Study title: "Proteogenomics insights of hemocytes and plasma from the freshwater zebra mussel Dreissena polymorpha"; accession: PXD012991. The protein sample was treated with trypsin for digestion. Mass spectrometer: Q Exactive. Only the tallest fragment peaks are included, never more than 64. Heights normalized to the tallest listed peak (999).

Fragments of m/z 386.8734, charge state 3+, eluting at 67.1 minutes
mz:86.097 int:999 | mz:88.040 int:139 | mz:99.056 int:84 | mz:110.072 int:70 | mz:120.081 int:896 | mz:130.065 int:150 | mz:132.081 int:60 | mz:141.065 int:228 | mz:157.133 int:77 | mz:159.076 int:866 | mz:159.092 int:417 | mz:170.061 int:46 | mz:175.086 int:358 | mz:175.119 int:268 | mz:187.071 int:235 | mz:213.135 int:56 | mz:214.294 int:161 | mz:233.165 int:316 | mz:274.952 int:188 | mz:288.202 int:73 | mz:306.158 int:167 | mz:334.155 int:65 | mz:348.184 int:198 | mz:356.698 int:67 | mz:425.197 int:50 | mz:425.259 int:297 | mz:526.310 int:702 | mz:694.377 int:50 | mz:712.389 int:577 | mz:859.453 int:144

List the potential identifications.
DALFWTHIR (0.99)

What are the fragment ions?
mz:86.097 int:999 immonium L/I | mz:88.040 int:139 a(1) | mz:99.056 int:84 n/a | mz:110.072 int:70 immonium H | mz:120.081 int:896 immonium F | mz:130.065 int:150 n/a | mz:132.081 int:60 n/a | mz:141.065 int:228 n/a | mz:157.133 int:77 n/a | mz:159.076 int:866 a(2) | mz:159.092 int:417 immonium W | mz:170.061 int:46 n/a | mz:175.086 int:358 n/a | mz:175.119 int:268 y(1) | mz:187.071 int:235 b(2) | mz:213.135 int:56 y(3)(2+) | mz:214.294 int:161 n/a | mz:233.165 int:316 n/a | mz:274.952 int:188 n/a | mz:288.202 int:73 y(2) | mz:306.158 int:167 int FW-28 | mz:334.155 int:65 int FW | mz:348.184 int:198 y(5)-17(2+) | mz:356.698 int:67 y(5)(2+) | mz:425.197 int:50 n/a | mz:425.259 int:297 y(3) | mz:526.310 int:702 y(4) | mz:694.377 int:50 y(5)-18 | mz:712.389 int:577 y(5) | mz:859.453 int:144 y(6)

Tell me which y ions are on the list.
y1, y2, y3, y4, y5 and y6.

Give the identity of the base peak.
It is immonium L/I at m/z 86.097: the immonium ion of leucine or isoleucine.

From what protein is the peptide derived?
Ceramide transfer protein (DPMN_109710, A0A9D4QNA1), residues 481 to 489; it is shared, with other genes numbering 1.